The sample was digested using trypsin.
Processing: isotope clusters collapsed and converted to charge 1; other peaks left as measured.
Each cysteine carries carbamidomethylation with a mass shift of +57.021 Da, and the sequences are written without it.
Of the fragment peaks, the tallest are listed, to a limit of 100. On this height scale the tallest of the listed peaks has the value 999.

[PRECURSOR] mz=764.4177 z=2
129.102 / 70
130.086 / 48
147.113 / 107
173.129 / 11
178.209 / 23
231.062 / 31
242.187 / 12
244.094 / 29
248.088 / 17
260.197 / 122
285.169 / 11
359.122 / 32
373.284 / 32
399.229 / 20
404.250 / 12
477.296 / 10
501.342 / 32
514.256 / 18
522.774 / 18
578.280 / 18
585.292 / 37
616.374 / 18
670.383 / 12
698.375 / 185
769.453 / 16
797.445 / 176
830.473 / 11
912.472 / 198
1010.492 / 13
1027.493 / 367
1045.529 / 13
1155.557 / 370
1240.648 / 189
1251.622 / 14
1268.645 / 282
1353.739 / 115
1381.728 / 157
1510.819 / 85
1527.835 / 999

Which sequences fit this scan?
1. RQWNLVDDQLLK, probability 0.99

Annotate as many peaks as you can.
147.113 [y1], 260.197 [y2], 373.284 [y3], 501.342 [y4], 616.374 [y5], 830.473 [y7], 285.169 [b2], 585.292 [b4], 698.375 [b5], 797.445 [b6], 399.229 [b6^2], 912.472 [b7], 1027.493 [b8], 514.256 [b8^2], 1155.557 [b9], 578.280 [b9^2], 1268.645 [b10], 1381.728 [b11], 129.102 [y1-18], 130.086 [y1-17], 242.187 [y2-18], 1353.739 [y11-18], 1251.622 [b10-17], 670.383 [a5], 769.453 [a6], 1240.648 [a10], 1527.835 [p], 231.062 [DD internal], 244.094 [DQ internal], 359.122 [DDQ internal]

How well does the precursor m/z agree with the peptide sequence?
The mass error is +0.2 ppm, as the calculated m/z is 764.4175.

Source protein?
1,4-alpha-glucan branching enzyme (LOC118271698, A0A9R0ELT1, Spodoptera frugiperda), residues 550 to 561; the same sequence is also encoded elsewhere (other genes: 2).

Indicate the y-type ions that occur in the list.
y1, y2, y3, y4, y5 and y7.

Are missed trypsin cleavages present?
1 missed, following R1.